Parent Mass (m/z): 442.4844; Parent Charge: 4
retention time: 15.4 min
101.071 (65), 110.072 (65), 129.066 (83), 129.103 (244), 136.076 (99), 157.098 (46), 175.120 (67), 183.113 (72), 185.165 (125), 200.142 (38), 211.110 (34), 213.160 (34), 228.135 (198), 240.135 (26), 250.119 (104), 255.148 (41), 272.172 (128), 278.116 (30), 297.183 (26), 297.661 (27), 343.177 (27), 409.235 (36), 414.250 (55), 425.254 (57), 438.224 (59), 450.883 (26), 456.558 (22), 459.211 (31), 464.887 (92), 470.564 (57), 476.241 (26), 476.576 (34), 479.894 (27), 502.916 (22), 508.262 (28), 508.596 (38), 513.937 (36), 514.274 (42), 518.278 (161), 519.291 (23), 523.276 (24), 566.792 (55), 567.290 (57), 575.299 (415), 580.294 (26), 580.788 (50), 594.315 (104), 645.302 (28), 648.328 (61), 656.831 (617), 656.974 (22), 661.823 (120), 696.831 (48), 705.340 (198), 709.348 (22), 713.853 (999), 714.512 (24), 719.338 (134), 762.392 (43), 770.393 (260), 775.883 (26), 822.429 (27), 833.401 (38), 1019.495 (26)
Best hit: AGVINYNGRLDANHPR 0.99
Chemical formula: C75H119N27O23; Mass error: +6.4 ppm; Share of listed intensity explained: 79%; Protein: Uncharacterized 2Fe-2 and 4Fe-4S clusters-containing protein, contains DUF4445 domain (SAMN02745219_03404, A0A1M6MDG4); Observed mass: 1765.908 Da
Annotation: 101.071 [a2] | 110.072 [imm. H] | 129.066 [b2] | 129.103 [internal-GV-CO] | 136.076 [imm. Y] | 157.098 [internal-GV] | 175.120 [y1] | 185.165 [internal-VI-CO] | 200.142 [a3] | 213.160 [internal-VI] | 228.135 [b3] | 250.119 [internal-NY-CO] | 255.148 [y2-NH3] | 272.172 [y2] | 278.116 [internal-NY] | 297.661 [y5++] | 409.235 [y3] | 438.224 [y11+++] | 476.241 [y12+++] | 476.576 [y12+++ isotope] | 513.937 [y13+++] | 514.274 [y13+++ isotope] | 518.278 [y9++] | 523.276 [y4] | 566.792 [y10-NH3++] | 567.290 [y10-NH3++ isotope] | 575.299 [y10++] | 594.315 [y5] | 648.328 [y11-NH3++] | 656.831 [y11++] | 705.340 [y12-NH3++] | 709.348 [y6] | 713.853 [y12++] | 770.393 [y13++] | 822.429 [y7]

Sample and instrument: Material from Desulfofundulus sp. TPOSR was analysed. Sample details: strain: TPOSR (DSM 110707); genome: GCF_011393055.1; material: cells; treatment: lactate (20 mM) as electron donor; time: mid-exponential phase. The protease here was trypsin. Run on Orbitrap Exploris 480, fragmented with HCD.